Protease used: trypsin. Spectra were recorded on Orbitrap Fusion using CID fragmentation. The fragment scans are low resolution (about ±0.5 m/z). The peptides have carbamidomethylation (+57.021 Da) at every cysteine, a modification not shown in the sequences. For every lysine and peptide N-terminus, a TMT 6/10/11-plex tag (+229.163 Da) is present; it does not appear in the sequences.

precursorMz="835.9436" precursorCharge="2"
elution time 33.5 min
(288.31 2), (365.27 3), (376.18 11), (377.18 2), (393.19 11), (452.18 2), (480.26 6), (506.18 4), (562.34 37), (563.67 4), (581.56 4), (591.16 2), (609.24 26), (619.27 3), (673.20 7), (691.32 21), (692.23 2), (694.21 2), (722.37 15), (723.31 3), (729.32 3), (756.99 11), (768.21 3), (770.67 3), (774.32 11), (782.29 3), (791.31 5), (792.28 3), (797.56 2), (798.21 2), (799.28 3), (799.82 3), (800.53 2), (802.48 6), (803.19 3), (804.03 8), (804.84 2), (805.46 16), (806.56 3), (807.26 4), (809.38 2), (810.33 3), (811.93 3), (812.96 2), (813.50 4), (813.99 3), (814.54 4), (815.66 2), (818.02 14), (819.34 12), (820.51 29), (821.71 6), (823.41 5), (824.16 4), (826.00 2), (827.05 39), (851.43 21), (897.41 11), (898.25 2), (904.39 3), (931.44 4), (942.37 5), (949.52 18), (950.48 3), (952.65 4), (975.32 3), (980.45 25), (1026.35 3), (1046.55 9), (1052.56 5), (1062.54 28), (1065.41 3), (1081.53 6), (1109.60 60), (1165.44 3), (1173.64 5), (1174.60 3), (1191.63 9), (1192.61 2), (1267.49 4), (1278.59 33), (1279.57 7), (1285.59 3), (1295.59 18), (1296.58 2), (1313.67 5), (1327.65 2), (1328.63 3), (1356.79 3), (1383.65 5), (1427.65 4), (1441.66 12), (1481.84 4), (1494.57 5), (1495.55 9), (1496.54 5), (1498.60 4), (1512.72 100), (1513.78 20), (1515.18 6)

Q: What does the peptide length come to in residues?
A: Its length is 9 residues.

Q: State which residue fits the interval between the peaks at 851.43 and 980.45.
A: Peak-to-peak difference 129.02; matches glutamate (E), residue mass 129.04.

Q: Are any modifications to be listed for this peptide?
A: No modification to report.

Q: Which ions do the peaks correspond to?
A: 1109.60 (b7+), 827.05 (precursor-H2O++), 562.34 (y2+), 1278.59 (y8+), 820.51 (y4+), 1062.54 (y6+), 609.24 (b3+), 980.45 (b6+), 691.32 (y3+), 851.43 (b5+), 949.52 (y5+), 1295.59 (b8+), 722.37 (b4+), 393.19 (b1+), 376.18 (y1+), 1191.63 (y7+), 1279.57 (y8+ iso1), 802.48 (y4-H2O+), 480.26 (b2+), 1081.53 (a7+), 1173.64 (y7-H2O+), 823.41 (a5+), 931.44 (y5-H2O+), 365.27 (a1+), 723.31 (b4+ iso1), 950.48 (y5+ iso1), 1296.58 (b8+ iso1), 692.23 (y3+ iso1), 452.18 (a2+), 377.18 (y1+ iso1), 1192.61 (y7+ iso1)

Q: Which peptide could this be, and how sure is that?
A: {"YSELEEEWK": 0.99}

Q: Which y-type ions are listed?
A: y1, y2, y3, y4, y5, y6, y7 and y8.

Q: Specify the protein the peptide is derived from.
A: Chaperone protein ClpB (clpB, P63285), residues 455 to 463.

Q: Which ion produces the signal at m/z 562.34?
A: The peak at m/z 562.34 belongs to y2+, i.e. the last 2 residues (WK), charge 1+.